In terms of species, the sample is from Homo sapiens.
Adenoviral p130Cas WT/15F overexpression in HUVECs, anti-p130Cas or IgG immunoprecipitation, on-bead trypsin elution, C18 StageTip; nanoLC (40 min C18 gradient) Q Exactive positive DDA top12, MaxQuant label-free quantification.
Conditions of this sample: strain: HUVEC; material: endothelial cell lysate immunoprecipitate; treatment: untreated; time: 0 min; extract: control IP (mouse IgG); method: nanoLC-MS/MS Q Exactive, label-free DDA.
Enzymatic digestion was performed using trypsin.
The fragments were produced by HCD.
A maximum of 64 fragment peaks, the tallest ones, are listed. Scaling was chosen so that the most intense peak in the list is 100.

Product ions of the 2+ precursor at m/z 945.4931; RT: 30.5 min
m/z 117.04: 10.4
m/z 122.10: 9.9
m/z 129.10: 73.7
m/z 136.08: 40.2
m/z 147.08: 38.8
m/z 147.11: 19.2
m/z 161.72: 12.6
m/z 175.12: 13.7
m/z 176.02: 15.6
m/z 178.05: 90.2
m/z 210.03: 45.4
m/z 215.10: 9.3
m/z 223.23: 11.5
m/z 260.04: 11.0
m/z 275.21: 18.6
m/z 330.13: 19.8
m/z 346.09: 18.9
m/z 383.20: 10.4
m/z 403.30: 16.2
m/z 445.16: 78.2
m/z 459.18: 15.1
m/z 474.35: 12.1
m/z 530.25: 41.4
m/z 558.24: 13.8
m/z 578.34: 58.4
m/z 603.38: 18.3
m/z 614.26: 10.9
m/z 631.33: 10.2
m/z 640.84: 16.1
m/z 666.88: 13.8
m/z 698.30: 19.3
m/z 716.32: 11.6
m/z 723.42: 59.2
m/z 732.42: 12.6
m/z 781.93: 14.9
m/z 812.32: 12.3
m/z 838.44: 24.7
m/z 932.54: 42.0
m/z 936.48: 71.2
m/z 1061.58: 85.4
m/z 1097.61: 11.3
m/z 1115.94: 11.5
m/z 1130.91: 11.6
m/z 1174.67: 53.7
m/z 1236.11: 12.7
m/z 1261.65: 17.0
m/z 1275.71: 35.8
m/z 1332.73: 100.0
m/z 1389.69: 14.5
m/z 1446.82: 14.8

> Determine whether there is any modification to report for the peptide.
No modification to report.

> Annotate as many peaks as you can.
147.11: y1, 275.21: y2, 403.30: y3, 474.35: y4, 603.38: y5, 732.42: y6, 932.54: y8, 1061.58: y9, 1174.67: y10, 1275.71: y11, 1332.73: y12, 666.88: y12++, 723.42: y13++, 838.44: y15++, 215.10: b2, 330.13: b3, 445.16: b4, 558.24: b5, 716.32: b7, 129.10: y1-H2O, 698.30: b7-H2O, 936.48: parent-H2O++, 346.09: int. DDD, 459.18: int. DDDL

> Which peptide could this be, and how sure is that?
#1 VDDDLGTIESLEEAKKK - secure, 99%

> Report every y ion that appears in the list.
y1, y2, y3, y4, y5, y6, y8, y9, y10, y11, y12, y13 and y15.

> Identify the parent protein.
Myosin-10 (MYH10, P35580), residues 1380 to 1396.